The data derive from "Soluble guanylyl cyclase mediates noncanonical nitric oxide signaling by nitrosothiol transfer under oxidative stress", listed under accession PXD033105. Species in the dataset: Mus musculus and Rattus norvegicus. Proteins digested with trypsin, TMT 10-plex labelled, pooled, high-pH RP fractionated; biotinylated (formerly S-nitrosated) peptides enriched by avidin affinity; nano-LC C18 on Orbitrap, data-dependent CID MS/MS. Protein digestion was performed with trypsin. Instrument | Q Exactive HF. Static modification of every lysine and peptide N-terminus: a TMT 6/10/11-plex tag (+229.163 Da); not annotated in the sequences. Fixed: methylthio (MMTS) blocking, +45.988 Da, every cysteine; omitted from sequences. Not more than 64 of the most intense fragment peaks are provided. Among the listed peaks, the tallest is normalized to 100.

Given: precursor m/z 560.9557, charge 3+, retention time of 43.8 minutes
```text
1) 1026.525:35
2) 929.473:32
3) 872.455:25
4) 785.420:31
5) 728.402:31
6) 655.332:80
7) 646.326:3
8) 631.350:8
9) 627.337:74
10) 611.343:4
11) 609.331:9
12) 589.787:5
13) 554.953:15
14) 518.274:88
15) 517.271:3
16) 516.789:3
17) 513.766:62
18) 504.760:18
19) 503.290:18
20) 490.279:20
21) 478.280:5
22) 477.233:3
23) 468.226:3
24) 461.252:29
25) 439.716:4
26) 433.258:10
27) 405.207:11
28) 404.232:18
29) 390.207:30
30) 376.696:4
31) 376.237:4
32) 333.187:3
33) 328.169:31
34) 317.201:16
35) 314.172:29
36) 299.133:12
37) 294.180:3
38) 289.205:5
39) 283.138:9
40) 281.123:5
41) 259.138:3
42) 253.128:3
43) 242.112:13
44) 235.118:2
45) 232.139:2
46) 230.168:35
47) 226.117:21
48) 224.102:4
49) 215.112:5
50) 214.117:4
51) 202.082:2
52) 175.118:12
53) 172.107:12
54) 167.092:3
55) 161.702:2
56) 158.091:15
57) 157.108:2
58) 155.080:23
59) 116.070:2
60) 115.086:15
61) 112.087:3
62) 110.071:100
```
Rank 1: SSGGHPGSGPQLGTGR
Conf.: firm, 99%
Elemental formula: C66[13C]4H114N23[15N]O24 | Calculated mass: 1679.8542 Da | Precursor error: -5.3 ppm | Matched intensity: 90% | Backbone bonds with an ion: 15 of 15 | Protein match: PDZ domain-containing protein GIPC1 (Gipc1, Q9Z254)
Fragment assignments:
110.071,imm. H
518.274,b4
655.332,b5
627.337,a5
513.766,y11 2+
1026.525,y11
230.168,whole tag
929.473,y10
728.402,y7
328.169,b5 2+
785.420,y8
390.207,y4
461.252,b3
872.455,y9
155.080,PG internal
226.117,PQ internal
490.279,a4
404.232,b2
503.290,y5
504.760,y11-H2O 2+
317.201,b1
158.091,y1-NH3
554.953,prec-H2O 3+
242.112,PGS internal
299.133,PGSG internal
175.118,y1
405.207,b7 2+
433.258,a3
283.138,GPQ internal
631.350,y6
289.205,a1
589.787,b11 2+
215.112,y2-NH3
376.237,a2
439.716,b8-H2O 2+
376.696,b6 2+
224.102,PGS-H2O internal
477.233,b9 2+
333.187,y3
646.326,b12 2+
468.226,b9-H2O 2+
112.087,imm. R-NH3
232.139,y2
202.082,SGG internal
157.108,y1-H2O
235.118,HP internal